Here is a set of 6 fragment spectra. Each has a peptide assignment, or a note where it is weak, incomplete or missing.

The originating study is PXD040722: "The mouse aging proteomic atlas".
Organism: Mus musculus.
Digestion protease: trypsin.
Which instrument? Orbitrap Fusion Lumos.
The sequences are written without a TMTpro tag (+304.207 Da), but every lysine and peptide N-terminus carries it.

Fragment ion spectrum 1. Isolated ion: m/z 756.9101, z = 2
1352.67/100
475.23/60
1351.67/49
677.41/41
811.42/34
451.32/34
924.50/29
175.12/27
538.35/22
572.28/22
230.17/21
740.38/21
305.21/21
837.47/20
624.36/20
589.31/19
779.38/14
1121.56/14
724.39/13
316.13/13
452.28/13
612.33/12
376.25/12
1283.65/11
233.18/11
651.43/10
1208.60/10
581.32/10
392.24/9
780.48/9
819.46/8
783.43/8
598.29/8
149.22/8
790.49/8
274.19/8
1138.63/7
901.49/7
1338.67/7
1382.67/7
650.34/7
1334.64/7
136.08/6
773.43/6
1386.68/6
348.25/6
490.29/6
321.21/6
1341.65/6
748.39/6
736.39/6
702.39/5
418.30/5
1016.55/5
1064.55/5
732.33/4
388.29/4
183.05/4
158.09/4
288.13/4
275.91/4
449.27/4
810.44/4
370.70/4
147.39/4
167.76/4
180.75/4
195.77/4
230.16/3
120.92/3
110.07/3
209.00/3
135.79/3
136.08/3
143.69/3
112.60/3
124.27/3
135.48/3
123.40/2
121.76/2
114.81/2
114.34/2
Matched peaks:
  175.12 y1+ +R
  274.19 y2+ +V
  589.31 y4+ +PW[Dioxidation]
  702.39 y5+ +L
  773.43 y6+ +A
  901.49 y7+ +Q
  1064.55 y8+ +Y
  1121.56 y9+ +G
  392.24 b1+ +S
  449.27 b2+ +G
  612.33 b3+ +Y
  740.38 b4+ +Q
  811.42 b5+ +A
  924.50 b6+ +L
  158.09 y1-NH3+
  475.23 y3-NH3+
  572.28 y4-NH3+
  783.43 a5+
  748.39 prec-NH3++
  136.08 immonium Y
  305.21 cleaved tag
Best hit: SGYQALPW[Dioxidation]VR
ID confidence: probable, 90%
Chemical formula: C63[13C]7H106N16[15N]2O19
Stretches of unproven order: P7-W8

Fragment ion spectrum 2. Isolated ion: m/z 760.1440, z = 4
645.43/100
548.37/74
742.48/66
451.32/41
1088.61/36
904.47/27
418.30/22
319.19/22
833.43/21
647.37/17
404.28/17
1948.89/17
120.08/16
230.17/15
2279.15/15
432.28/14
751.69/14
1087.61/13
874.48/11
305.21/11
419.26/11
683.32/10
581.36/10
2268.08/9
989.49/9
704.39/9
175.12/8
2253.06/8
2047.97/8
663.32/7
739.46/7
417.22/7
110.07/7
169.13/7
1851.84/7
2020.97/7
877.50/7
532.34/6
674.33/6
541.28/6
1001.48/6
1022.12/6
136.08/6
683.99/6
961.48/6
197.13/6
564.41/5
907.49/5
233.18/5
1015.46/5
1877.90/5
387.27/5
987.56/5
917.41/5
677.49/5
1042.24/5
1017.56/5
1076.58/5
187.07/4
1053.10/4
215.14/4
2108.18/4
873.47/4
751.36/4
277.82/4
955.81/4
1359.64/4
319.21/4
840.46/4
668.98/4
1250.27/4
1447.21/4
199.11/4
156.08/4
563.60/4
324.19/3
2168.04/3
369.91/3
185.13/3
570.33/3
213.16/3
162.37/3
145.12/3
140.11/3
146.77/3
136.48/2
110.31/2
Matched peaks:
  451.32 y1+ +K
  548.37 y2+ +P
  645.43 y3+ +P
  742.48 y4+ +P
  961.48 y14++
  419.26 b1+ +N
  532.34 b2+ +I
  647.37 b3+ +D
  704.39 b4+ +G
  833.43 b5+ +E
  904.47 b6+ +A
  1851.84 b14+
  1948.89 b15+ +P
  2047.97 b16+ +V
  169.13 internal PV-CO
  185.13 internal AL
  187.07 internal GE
  197.13 internal PV
  199.11 internal TP
  213.16 internal LV
  120.08 immonium F
  136.08 immonium Y
  305.21 cleaved tag
Best hit: NIDGEALVGNESFYPVFTPPPK, carrying a calcium ion in place of two protons (+37.947 Da) at an undetermined site
ID confidence: probable, 90%

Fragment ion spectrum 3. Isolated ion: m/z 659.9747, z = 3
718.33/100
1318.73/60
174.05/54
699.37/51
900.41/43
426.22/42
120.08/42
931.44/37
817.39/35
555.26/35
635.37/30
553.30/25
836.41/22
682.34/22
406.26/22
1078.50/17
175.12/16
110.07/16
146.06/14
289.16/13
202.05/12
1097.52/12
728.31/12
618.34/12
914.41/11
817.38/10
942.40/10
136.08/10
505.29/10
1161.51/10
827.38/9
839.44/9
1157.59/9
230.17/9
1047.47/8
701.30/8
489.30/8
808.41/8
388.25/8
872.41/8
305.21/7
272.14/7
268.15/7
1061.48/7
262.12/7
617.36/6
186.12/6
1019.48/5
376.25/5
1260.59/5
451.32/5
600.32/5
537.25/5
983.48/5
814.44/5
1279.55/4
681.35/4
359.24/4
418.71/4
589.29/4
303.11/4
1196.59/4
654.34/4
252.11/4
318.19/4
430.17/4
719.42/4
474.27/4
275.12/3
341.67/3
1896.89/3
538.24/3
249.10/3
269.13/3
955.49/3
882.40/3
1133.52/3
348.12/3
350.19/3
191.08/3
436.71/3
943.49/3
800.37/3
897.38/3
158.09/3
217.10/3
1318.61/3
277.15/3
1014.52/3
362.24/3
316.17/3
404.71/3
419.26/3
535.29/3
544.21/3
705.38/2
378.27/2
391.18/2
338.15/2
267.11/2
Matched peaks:
  175.12 y1+ +R
  289.16 y2+ +N
  426.22 y3+ +H
  555.26 y4+ +E
  718.33 y5+ +Y
  817.39 y6+ +V
  931.44 y7+ +N
  1078.50 y8+ +F
  406.26 b1+ +T
  553.30 b2+ +M[Oxidation]
  682.34 b3+ +E
  900.41 b4+ +W[Dioxidation]
  1047.47 b5+ +F
  1161.51 b6+ +N
  1260.59 b7+ +V
  158.09 y1-NH3+
  272.14 y2-NH3+
  537.25 y4-H2O+
  538.24 y4-NH3+
  269.13 y4-H2O++
  701.30 y5-NH3+
  800.37 y6-NH3+
  914.41 y7-NH3+
  1061.48 y8-NH3+
  1279.55 y9-NH3+
  489.30 b2-CH4SO+
  535.29 b2-H2O+
  618.34 b3-CH4SO+
  836.41 b4-CH4SO+
  882.40 b4-H2O+
  983.48 b5-CH4SO+
  1097.52 b6-CH4SO+
  1196.59 b7-CH4SO+
  378.27 a1+
  654.34 a3+
  872.41 a4+
  1019.48 a5+
  1133.52 a6+
  249.10 internal EH-H2O
  252.11 internal HN
  262.12 internal FN
  267.11 internal EH
  348.12 internal EW[Dioxidation]
  430.17 internal YEH
  544.21 internal YEHN
  110.07 immonium H
  120.08 immonium F
  136.08 immonium Y
  305.21 cleaved tag
Best hit: TM[Oxidation]EW[Dioxidation]FNVYEHNR
ID confidence: probable, 90%
Chemical formula: C81[13C]7H125N21[15N]2O27S
Stretches of unproven order: none

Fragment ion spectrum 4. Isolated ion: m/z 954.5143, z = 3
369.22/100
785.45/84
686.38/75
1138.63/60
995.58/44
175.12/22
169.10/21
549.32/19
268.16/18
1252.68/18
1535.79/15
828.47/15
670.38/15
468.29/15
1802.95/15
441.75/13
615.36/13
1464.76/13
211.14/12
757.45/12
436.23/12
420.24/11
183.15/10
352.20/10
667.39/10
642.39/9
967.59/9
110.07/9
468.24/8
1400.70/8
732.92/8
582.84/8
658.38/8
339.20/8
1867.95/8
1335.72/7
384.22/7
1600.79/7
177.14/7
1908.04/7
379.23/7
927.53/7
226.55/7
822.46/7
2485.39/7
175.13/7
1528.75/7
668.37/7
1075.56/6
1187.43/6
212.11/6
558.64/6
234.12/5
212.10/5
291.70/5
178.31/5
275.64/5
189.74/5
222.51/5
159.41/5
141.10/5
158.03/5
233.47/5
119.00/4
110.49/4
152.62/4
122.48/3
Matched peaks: none made
Best hit: not identified

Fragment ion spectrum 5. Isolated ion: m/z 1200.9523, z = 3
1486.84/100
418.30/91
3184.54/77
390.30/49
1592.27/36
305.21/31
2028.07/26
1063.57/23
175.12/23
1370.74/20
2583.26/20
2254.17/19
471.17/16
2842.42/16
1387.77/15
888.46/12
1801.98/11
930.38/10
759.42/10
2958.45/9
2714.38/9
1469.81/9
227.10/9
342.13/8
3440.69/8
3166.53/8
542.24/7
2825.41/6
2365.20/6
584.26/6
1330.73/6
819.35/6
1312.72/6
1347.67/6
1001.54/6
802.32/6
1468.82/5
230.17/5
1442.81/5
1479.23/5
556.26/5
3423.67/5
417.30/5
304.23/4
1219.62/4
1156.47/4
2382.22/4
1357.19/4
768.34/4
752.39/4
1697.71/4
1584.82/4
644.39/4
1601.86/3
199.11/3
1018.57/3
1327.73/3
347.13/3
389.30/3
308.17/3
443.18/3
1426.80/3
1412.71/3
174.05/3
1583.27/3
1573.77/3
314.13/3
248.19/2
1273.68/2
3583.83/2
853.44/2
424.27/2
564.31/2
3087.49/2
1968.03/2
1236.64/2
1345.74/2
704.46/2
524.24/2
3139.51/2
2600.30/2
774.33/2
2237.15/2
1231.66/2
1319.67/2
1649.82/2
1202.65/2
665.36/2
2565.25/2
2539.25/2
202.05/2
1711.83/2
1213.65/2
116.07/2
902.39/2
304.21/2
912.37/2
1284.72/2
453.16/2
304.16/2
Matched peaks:
  175.12 y1+ +R
  304.16 y2+ +E
  564.31 y4+ +FL
  665.36 y5+ +T
  752.39 y6+ +S
  853.44 y7+ +T
  1063.57 y9+ +PI
  1387.77 y12+ +PAR
  1486.84 y13+ +V
  1601.86 y14+ +D
  1801.98 y16+ +SL
  2028.07 y18+ +PE
  2254.17 y20+ +PE
  2382.22 y21+ +Q
  2600.30 y22+ +W[Dioxidation]
  1357.19 y23++ +I
  2842.42 y24+ +E
  1479.23 y25++ +D
  1592.27 y27++ +PE
  418.30 b1+ +I
  644.39 b3+ +PE
  759.42 b4+ +D
  888.46 b5+ +E
  1001.54 b6+ +I
  1219.62 b7+ +W[Dioxidation]
  1347.67 b8+ +Q
  1573.77 b10+ +PE
  1202.65 y10-NH3+
  1273.68 y11-NH3+
  1370.74 y12-NH3+
  1468.82 y13-H2O+
  1469.81 y13-NH3+
  2237.15 y20-NH3+
  2365.20 y21-NH3+
  2583.26 y22-NH3+
  2825.41 y24-NH3+
  1412.71 y24-H2O++
  1583.27 y27-H2O++
  390.30 a1+
  1319.67 a8+
  199.11 internal PE-CO
  227.10 internal PE
  314.13 internal PES
  342.13 internal PED
  347.13 internal W[Dioxidation]Q
  424.27 internal VPAR
  443.18 internal EPES
  471.17 internal PEDE
  542.24 internal PESLD
  584.26 internal PEDEI
  802.32 internal PEDEIW[Dioxidation]
  305.21 cleaved tag
Best hit: IPEDEIW[Dioxidation]QPEPESLDVPARPITSTFLER
ID confidence: probable, 90%
Chemical formula: C155[13C]7H251N37[15N]2O53
Stretches of unproven order: P2-E3, P9-E10, P11-E12, S13-L14, P17-R19, P20-I21, F25-L26

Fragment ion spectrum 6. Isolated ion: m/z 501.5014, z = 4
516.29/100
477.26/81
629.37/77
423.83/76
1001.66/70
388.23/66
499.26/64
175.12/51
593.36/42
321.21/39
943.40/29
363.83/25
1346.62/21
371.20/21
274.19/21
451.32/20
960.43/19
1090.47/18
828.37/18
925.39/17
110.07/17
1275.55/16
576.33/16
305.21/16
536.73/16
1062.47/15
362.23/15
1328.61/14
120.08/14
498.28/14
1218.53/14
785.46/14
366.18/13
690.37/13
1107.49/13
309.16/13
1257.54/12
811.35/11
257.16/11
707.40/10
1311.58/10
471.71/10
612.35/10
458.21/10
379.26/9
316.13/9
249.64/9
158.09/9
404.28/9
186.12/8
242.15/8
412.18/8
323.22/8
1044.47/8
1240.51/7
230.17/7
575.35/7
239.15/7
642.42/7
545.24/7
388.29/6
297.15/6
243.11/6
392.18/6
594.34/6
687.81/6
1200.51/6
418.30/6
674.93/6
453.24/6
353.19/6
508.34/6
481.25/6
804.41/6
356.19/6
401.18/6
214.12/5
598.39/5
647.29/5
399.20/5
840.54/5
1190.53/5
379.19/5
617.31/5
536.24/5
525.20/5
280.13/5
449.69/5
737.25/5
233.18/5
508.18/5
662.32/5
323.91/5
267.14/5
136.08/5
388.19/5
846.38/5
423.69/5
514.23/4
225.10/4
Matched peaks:
  175.12 y1+ +R
  274.19 y2+ +V
  388.23 y3+ +N
  516.29 y4+ +Q
  629.37 y5+ +L
  785.46 y7+ +GV
  362.23 b1+ +G
  477.26 b2+ +D
  576.33 b3+ +V
  690.37 b4+ +N
  943.40 b6+ +D[Cation:Al]N
  1090.47 b7+ +F
  1218.53 b8+ +Q
  1275.55 b9+ +G
  158.09 y1-NH3+
  257.16 y2-NH3+
  371.20 y3-NH3+
  498.28 y4-H2O+
  499.26 y4-NH3+
  612.35 y5-NH3+
  811.35 b5-H2O+
  925.39 b6-H2O+
  1200.51 b8-H2O+
  1257.54 b9-H2O+
  1062.47 a7+
  1190.53 a8+
  186.12 internal VN-CO
  214.12 internal VN
  242.15 internal LQ
  243.11 internal QN
  356.19 internal LQN
  120.08 immonium F
  305.21 cleaved tag
Best hit: GDVNDNFQGVLQNVR plus an aluminium ion in place of three protons (+23.958 Da), site not determined
ID confidence: probable, 90%